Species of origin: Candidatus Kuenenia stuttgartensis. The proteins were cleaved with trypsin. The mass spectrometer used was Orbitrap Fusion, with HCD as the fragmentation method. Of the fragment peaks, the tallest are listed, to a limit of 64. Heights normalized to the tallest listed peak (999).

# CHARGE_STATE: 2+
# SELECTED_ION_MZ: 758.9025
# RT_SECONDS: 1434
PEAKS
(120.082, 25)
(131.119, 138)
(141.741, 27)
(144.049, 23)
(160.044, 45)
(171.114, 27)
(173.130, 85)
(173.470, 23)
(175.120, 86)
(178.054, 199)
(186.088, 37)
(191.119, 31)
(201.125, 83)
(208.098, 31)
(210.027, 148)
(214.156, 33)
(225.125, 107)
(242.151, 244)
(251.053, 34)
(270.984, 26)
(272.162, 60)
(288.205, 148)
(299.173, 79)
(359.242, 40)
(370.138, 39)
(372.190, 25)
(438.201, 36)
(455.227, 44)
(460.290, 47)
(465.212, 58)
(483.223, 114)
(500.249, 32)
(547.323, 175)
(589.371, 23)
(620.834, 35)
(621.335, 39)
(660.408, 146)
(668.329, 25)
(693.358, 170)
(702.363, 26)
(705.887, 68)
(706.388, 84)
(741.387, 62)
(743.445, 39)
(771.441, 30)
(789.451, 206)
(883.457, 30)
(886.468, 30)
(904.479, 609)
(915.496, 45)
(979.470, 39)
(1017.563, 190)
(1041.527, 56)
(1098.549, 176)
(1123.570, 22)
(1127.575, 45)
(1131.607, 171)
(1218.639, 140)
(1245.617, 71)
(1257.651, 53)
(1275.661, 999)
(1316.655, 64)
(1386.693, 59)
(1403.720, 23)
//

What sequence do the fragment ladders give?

Charge 2+ and m/z 758.9025 put the neutral mass of the precursor at 1515.790 Da.

We read the y series from the C-terminus, starting from water plus a proton (19.018):
y1 175.120: +156.102 = R
y2 288.205: +113.085 = L/I
y3 359.242: +71.037 = A
y4 460.290: +101.048 = T
y5 547.323: +87.033 = S
y6 660.408: +113.085 = L/I
y7 789.451: +129.043 = E
y8 904.479: +115.028 = D
y9 1017.563: +113.084 = L/I
y10 1131.607: +114.044 = N
y11 1218.639: +87.032 = S
y12 1275.661: +57.022 = G
y13 1403.720: +128.059 = Q
From the end of the y ladder to the whole peptide (MH+): 113.08 = L/I

Reading the b ions from the N-terminus, with a proton (1.007) as the start:
b2 242.151: +241.144 = perhaps L/I + Q (order unknown)
b3 299.173: +57.022 = G
b5 500.249: +201.076 = perhaps N + S (order unknown)

The match is IQGSNIDELSTAIR (calculated mass 1515.789 Da). Caveat: nothing in these steps tells L from I.

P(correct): 99%
Assignments: 173.130 = internal LS-28 | 175.120 = y1 | 186.088 = internal QG | 201.125 = internal LS | 214.156 = a2 | 225.125 = b2-17 | 242.151 = b2 | 288.205 = y2 | 299.173 = b3 | 359.242 = y3 | 372.190 = internal GSNI | 460.290 = y4 | 483.223 = b5-17 | 500.249 = b5 | 547.323 = y5 | 660.408 = y6 | 693.358 = y13-18^2 | 702.363 = y13^2 | 771.441 = y7-18 | 789.451 = y7 | 886.468 = y8-18 | 904.479 = y8 | 1017.563 = y9 | 1131.607 = y10 | 1218.639 = y11 | 1257.651 = y12-18 | 1275.661 = y12 | 1386.693 = y13-17 | 1403.720 = y13